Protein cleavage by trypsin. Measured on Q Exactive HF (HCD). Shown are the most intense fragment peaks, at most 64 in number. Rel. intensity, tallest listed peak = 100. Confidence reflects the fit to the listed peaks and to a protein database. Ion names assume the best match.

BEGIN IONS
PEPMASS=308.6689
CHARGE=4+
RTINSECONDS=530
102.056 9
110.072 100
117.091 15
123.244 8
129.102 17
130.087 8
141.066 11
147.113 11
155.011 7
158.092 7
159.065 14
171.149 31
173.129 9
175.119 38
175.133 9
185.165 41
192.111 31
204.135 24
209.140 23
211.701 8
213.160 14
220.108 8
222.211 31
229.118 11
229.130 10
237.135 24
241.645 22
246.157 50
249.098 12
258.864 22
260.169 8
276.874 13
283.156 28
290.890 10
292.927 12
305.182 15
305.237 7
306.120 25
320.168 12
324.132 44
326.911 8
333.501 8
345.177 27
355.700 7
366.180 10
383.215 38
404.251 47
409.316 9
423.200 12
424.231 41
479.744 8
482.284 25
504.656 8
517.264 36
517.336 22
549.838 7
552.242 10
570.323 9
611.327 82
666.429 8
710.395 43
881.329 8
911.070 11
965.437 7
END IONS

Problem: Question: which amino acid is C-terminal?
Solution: R = arginine.

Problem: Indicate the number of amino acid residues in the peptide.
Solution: The peptide is 11 residues long.

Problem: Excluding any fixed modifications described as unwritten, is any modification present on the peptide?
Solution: Modifications to report: none.

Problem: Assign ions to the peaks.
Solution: 102.06 (E immonium), 110.07 (H immonium), 158.09 (y1-NH3), 171.15 (a2), 175.12 (y1), 192.11 (y3^2+), 209.14 (HV-CO internal), 229.12 (VE internal), 229.13 (y2-NH3), 237.14 (HV internal), 241.65 (y4^2+), 246.16 (y2), 283.16 (y7^3+), 306.12 (GEH-H2O internal), 324.13 (GEH internal), 345.18 (y9^3+), 355.70 (y6^2+), 366.18 (EHV internal), 383.22 (y3), 423.20 (VGEH internal), 424.23 (y7^2+), 479.74 (y8-H2O^2+), 482.28 (y4), 517.26 (y9^2+), 611.33 (y5), 710.40 (y6)

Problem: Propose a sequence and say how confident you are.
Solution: VVGEHVEVHAR (confidence 0.99)

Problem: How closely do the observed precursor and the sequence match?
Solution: Since the calculated m/z is 308.6690, the error works out to -0.3 ppm.

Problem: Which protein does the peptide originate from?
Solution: Heat shock protein beta-6 (HSPB6, O14558), residues 92 to 102.

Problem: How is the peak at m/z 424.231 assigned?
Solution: Peak at m/z 424.231, assigned y7^2+: the last 7 residues (HVEVHAR), charge 2+.